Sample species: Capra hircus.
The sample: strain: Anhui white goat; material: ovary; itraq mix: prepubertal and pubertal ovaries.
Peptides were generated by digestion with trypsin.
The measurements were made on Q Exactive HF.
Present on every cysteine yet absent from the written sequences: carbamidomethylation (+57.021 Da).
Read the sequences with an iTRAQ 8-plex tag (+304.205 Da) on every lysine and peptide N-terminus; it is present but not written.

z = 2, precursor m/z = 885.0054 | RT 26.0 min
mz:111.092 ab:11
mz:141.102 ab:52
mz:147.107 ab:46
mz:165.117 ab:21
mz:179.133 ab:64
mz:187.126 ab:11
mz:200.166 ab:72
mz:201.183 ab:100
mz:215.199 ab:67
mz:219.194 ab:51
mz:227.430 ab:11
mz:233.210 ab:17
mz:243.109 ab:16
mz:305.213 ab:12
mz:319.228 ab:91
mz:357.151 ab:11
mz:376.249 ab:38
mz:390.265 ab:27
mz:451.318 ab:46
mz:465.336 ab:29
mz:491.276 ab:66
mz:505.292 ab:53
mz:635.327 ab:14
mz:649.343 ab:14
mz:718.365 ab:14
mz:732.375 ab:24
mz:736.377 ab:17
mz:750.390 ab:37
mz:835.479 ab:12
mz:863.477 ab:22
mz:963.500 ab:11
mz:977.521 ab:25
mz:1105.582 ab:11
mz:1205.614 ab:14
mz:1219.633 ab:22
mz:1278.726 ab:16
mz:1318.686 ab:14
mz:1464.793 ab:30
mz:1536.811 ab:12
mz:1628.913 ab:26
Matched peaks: nothing assigned
Proposed peptides: no peptide assigned
Observed mass: 1767.996 Da